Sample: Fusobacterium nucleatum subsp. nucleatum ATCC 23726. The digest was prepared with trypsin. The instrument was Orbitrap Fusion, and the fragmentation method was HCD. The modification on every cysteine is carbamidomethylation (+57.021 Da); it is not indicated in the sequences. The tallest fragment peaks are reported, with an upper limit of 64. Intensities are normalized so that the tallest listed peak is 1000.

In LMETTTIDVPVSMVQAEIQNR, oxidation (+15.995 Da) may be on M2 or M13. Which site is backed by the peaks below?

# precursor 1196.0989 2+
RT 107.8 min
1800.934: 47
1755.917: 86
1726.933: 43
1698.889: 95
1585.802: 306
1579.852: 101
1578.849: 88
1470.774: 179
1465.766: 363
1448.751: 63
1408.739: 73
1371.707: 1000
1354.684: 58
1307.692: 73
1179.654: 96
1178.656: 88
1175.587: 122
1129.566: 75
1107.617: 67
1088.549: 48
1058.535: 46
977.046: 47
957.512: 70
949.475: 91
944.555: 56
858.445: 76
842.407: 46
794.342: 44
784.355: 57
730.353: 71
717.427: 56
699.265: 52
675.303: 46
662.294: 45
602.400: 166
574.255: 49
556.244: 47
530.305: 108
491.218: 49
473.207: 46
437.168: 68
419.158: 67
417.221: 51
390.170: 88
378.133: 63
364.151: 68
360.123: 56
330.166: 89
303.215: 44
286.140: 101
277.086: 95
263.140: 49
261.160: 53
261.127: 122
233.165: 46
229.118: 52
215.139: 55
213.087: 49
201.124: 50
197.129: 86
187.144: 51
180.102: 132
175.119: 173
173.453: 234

When tested against y12 at 1371.707, y13 at 1470.774 and y14 at 1585.802, the placement at M2 holds and the placement at M13 does not. M2 is the modified position, so the peptide reads LM[Oxidation]ETTTIDVPVSMVQAEIQNR.

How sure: 0.99
Marked peaks:
y12	1371.707
y14	1585.802
y13	1470.774
y1	175.119
b2	261.127
y10	1175.587
y4	530.305
y15	1698.889
int M[Oxidation]E	277.086
int TID	330.166
b3	390.170
b2-CH4SO	197.129
y7	858.445
y8	957.512
int M[Oxidation]ET	378.133
y12-NH3	1354.684
int M[Oxidation]ET-H2O	360.123
int TI	215.139
y3	417.221
int TI-CO	187.144
b4	491.218
b5-H2O	574.255
y9	1088.549
b6-H2O	675.303
b4-H2O	473.207
Likely co-fragmented peptide: IDGYTDFIGTEAYNLDLSVKR, charge 2, m/z 1195.60; its peaks: b2 229.118, b3 286.140, y2 303.215, y5 602.400, y6 717.427, y8 944.555, y9 1107.617, y10 1178.656, y11 1307.692, y12 1408.739, y13 1465.766, y14 1578.849